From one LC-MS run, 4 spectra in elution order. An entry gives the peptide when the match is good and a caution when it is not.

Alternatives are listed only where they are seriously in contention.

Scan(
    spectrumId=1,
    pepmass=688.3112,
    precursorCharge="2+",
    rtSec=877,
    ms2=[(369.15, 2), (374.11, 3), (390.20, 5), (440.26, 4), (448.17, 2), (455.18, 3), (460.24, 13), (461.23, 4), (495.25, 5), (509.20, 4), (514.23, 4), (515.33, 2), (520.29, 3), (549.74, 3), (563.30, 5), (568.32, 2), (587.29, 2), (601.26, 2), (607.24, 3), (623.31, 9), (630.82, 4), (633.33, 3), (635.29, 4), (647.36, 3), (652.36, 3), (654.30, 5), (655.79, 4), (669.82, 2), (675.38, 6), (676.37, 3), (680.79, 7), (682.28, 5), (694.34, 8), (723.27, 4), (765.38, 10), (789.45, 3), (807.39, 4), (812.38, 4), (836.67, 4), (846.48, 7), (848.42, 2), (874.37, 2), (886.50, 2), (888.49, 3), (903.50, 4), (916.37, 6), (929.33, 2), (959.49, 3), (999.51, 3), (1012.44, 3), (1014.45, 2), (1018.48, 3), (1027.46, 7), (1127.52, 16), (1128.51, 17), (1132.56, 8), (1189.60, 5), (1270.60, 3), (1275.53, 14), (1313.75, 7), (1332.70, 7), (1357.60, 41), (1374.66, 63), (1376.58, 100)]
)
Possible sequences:
1) TFTC(+57.02)TAAYPESK (prob. 80%)
2) anything else (prob. 20%)
Measured neutral mass: 1374.608 Da
Identified fragments:
mz,ion
460.24,y4
623.31,y5
694.34,y6
765.38,y7
1127.52,y10
682.28,b6
848.42,y8-H2O
1128.51,y10 13C

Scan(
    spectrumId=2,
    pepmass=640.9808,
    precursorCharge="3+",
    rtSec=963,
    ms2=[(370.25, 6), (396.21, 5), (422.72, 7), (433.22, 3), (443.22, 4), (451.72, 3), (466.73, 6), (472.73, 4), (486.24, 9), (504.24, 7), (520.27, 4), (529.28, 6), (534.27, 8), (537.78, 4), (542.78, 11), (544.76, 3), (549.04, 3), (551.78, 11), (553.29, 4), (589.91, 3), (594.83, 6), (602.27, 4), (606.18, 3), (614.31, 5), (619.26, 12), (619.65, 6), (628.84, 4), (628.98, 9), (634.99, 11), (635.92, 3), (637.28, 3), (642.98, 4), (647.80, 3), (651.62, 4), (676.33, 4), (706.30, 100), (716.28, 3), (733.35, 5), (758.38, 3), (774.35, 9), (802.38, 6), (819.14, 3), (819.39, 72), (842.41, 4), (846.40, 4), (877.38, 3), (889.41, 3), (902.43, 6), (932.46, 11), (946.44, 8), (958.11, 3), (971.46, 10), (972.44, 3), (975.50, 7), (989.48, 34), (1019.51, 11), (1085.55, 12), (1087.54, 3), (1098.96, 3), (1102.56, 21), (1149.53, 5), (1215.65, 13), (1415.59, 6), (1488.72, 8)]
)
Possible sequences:
1) KQIEQM(+15.99)QSLISDAEER (prob. 99%)
Measured neutral mass: 1919.921 Da
Identified fragments:
mz,ion
504.24,y4
619.26,y5
706.30,y6
819.39,y7
932.46,y8
466.73,y8++
1019.51,y9
647.80,y11++
370.25,b3
902.43,b7
451.72,b7++
989.48,b8
1102.56,b9
551.78,b9++
1215.65,b10
1488.72,b13
443.22,b7-NH3++
971.46,b8-H2O
972.44,b8-NH3
486.24,b8-H2O++
1085.55,b9-NH3
542.78,b9-H2O++
619.65,parent-CH4SO+++
634.99,parent-H2O+++

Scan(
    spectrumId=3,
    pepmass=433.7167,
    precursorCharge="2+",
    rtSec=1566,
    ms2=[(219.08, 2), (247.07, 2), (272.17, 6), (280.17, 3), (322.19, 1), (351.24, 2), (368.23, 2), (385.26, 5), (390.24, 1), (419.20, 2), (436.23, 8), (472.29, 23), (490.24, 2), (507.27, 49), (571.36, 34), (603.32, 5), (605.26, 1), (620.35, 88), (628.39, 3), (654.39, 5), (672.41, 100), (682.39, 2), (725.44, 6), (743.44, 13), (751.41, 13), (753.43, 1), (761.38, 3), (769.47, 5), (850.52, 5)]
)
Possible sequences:
1) DMLANFR (prob. 85%)
2) anything else (prob. 15%)
Measured neutral mass: 865.419 Da
Identified fragments:
mz,ion
322.19,y2
436.23,y3
507.27,y4
620.35,y5
247.07,b2
419.20,y3-NH3
490.24,y4-NH3
603.32,y5-NH3
219.08,a2

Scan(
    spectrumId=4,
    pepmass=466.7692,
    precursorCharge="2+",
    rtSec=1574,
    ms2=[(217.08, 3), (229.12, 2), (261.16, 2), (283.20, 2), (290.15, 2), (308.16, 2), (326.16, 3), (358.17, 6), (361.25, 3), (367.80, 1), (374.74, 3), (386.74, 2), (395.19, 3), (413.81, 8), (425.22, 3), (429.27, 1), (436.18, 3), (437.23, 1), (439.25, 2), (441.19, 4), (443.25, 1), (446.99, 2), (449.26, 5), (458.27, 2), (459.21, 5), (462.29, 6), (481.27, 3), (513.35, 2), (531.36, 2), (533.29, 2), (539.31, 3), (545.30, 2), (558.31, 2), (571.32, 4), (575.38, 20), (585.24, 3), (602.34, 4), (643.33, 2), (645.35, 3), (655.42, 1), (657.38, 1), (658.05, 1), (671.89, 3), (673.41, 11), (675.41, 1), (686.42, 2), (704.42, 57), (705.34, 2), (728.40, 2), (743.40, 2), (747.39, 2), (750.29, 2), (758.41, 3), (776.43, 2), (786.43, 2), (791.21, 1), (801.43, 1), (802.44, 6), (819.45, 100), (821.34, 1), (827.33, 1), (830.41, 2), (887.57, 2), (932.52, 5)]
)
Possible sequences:
1) IDETLTIK (prob. 90%)
Measured neutral mass: 931.524 Da
Identified fragments:
mz,ion
361.25,y3
575.38,y5
704.42,y6
819.45,y7
229.12,b2
459.21,b4
786.43,b7
801.43,y7-H2O
429.27,internal-TLTI

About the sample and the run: Protein cleavage by trypsin. Measured on timsTOF Pro.